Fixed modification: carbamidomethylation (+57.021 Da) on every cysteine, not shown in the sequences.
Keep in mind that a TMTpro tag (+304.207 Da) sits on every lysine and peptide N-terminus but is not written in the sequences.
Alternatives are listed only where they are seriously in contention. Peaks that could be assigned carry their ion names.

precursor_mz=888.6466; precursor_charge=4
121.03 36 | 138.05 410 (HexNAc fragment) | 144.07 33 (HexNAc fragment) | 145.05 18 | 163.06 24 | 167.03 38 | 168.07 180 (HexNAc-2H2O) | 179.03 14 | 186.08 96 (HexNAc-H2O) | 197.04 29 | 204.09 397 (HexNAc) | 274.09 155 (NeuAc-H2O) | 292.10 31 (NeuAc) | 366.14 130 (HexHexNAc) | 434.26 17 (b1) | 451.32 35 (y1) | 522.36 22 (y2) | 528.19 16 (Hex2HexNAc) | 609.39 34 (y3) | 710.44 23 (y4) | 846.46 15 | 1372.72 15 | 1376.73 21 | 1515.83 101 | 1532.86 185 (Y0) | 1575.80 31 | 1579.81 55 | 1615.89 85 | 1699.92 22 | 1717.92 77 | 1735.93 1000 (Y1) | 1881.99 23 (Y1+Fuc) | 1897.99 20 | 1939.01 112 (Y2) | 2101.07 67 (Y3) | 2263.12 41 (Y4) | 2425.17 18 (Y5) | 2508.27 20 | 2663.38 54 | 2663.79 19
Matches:
* EQN[Glycan:HexNAc3Hex6Fuc1NeuAc1]FTSAK, fairly high
Mods: an N-glycan of composition HexNAc3Hex6Fuc1NeuAc1 on N3
Elemental formula: C132[13C]14H237N17[15N]4O78
Intensity explained: 81%
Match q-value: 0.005
Protein's organism: Rattus norvegicus
Precursor neutral mass: 3550.557 Da
Order not fixed by the main ion series: Q2-F4

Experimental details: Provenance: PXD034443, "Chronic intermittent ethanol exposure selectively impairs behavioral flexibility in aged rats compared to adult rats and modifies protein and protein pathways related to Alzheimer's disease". Species of origin: Rattus norvegicus. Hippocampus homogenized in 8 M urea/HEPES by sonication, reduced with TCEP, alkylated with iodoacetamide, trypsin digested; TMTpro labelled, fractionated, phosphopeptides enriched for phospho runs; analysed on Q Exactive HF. Sample conditions: material: hippocampus; time: young adult (8 weeks old at start); tmt mix: ethanol gavage and water gavage rats; fraction: 18. The peptides come from proteins digested with trypsin. Recorded on Q Exactive HF.